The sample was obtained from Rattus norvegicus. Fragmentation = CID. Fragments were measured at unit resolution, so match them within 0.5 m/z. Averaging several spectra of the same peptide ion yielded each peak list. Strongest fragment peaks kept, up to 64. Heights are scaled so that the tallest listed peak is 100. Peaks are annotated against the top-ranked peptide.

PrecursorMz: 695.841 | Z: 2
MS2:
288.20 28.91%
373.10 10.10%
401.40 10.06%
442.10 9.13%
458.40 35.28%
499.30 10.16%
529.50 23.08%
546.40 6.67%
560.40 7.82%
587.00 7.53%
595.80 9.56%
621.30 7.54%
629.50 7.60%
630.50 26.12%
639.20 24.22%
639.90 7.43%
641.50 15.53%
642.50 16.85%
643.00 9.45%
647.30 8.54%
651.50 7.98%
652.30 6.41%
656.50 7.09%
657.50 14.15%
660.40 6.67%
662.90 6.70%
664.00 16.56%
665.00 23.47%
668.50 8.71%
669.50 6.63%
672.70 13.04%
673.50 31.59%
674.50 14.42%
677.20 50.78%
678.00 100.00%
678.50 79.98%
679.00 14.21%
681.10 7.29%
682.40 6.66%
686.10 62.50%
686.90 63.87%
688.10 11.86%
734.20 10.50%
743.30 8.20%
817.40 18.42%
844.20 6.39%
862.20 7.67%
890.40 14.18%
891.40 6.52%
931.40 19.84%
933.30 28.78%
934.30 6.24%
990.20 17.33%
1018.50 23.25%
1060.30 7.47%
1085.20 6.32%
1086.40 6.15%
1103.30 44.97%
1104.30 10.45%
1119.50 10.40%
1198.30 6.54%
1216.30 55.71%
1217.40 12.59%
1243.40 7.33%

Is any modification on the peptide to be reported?
Yes, specifically acetylation on the N-terminus and carbamidomethylation on C7.

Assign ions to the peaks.
288.20 is y2, 401.40 is y3, 458.40 is y4, 529.50 is y5, 657.50 is y6, 817.40 is y7, 931.40 is y8, 1018.50 is y9, 1119.50 is y10, 560.40 is y10 2+, 595.80 is y11 2+, 373.10 is b4, 734.20 is b7, 862.20 is b8, 933.30 is b9, 990.20 is b10, 1103.30 is b11, 1216.30 is b12, 442.10 is b5-H2O, 844.20 is b8-H2O, 686.90 is parent-H2O 2+, 934.30 is b9 isotope, 1104.30 is b11 isotope, 1217.40 is b12 isotope

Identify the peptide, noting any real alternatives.
  (ac)-ASATSNC(cam)QAGLLR 99%

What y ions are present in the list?
y2, y3, y4, y5, y6, y7, y8, y9, y10 and y11.

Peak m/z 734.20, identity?
m/z 734.20 is labelled b7, which refers to the first 7 residues (ASATSNC), charge 1+.

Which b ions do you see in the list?
b4, b7, b8, b9, b10, b11 and b12.